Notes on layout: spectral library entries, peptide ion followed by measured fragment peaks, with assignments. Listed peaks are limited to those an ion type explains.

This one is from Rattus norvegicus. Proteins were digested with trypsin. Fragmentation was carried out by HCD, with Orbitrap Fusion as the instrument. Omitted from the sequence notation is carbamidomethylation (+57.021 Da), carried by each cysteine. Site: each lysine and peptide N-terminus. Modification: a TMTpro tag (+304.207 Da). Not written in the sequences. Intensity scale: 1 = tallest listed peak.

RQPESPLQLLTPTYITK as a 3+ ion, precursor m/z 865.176
Masse 136.0757 Int. 0.04 "imm(Y)"
Masse 171.1128 Int. 0.06 "internal TP-28"
Masse 181.0972 Int. 0.05 "internal TP-18"
Masse 199.1077 Int. 0.08 "internal TP"
Masse 305.2145 Int. 0.06 "intact tag"
Masse 344.1602 Int. 0.09 "internal PTY-18"
Masse 362.1709 Int. 0.10 "internal PTY"
Masse 451.3197 Int. 0.26 "y1"
Masse 451.7541 Int. 0.05 "b5(2+)"
Masse 552.3672 Int. 0.47 "y2"
Masse 556.8223 Int. 0.13 "b7(2+)"
Masse 620.8514 Int. 1.00 "b8(2+)"
Masse 665.4510 Int. 0.20 "y3"
Masse 677.3936 Int. 0.68 "b9(2+)"
Masse 733.9359 Int. 0.30 "b10(2+)"
Masse 775.4539 Int. 0.09 "b11-18(2+)"
Masse 784.4589 Int. 0.14 "b11(2+)"
Masse 815.4675 Int. 0.04 "b4"
Masse 828.5146 Int. 0.13 "y4"
Masse 929.5621 Int. 0.07 "y5"
Masse 1026.6139 Int. 0.29 "y6"
Masse 1084.6406 Int. 0.06 "a7"
Masse 1112.6372 Int. 0.06 "b7"
Masse 1127.6643 Int. 0.09 "y7"
Masse 1240.6941 Int. 0.08 "b8"
Masse 1325.7853 Int. 0.06 "a9"
Masse 1353.7787 Int. 0.06 "b9"
Masse 1438.8646 Int. 0.04 "a10"
Masse 1466.8639 Int. 0.04 "b10"
Masse 1539.9143 Int. 0.06 "a11"
Masse 1567.9080 Int. 0.05 "b11"
Assignment confidence: firm, 99%

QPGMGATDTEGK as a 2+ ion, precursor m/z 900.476
Masse 155.0814 Int. 0.04 "internal PG"
Masse 305.2142 Int. 0.21 "intact tag"
Masse 405.2778 Int. 0.28 "a1"
Masse 414.1801 Int. 0.03 "internal PGMGA"
Masse 433.2725 Int. 1.00 "b1"
Masse 451.3195 Int. 0.09 "y1"
Masse 508.3409 Int. 0.23 "y2"
Masse 587.3461 Int. 0.07 "b3"
Masse 637.3835 Int. 0.08 "y3"
Masse 684.3431 Int. 0.05 "y11(2+)"
Masse 690.3925 Int. 0.03 "a4"
Masse 718.3874 Int. 0.06 "b4"
Masse 738.4305 Int. 0.22 "y4"
Masse 836.4293 Int. 0.18 "y5-17"
Masse 846.4447 Int. 0.03 "b6"
Masse 853.4565 Int. 0.06 "y5"
Masse 954.5049 Int. 0.08 "y6"
Masse 1062.5188 Int. 0.07 "b8"
Masse 1082.5618 Int. 0.10 "y8"
Masse 1349.6659 Int. 0.05 "y11-18"
Masse 1367.6771 Int. 0.39 "y11"
Assignment confidence: firm, 99%

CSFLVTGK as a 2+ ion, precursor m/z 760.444
Masse 305.2145 Int. 0.49 "intact tag"
Masse 437.2502 Int. 0.18 "a1"
Masse 451.3199 Int. 0.61 "y1"
Masse 465.2451 Int. 0.42 "b1"
Masse 508.3413 Int. 0.50 "y2"
Masse 524.2818 Int. 0.08 "a2"
Masse 552.2770 Int. 0.34 "b2"
Masse 609.3890 Int. 1.00 "y3"
Masse 671.3506 Int. 0.33 "a3"
Masse 681.3342 Int. 0.16 "b3-18"
Masse 699.3453 Int. 0.70 "b3"
Masse 708.4575 Int. 0.45 "y4"
Masse 751.4396 Int. 0.09 "parent-18(2+)"
Masse 784.4345 Int. 0.25 "a4"
Masse 812.4292 Int. 0.96 "b4"
Masse 821.5410 Int. 0.18 "y5"
Masse 883.5019 Int. 0.10 "a5"
Masse 911.4981 Int. 0.57 "b5"
Masse 1012.5448 Int. 0.21 "b6"
Masse 1055.6429 Int. 0.11 "y7"
Assignment confidence: firm, 99%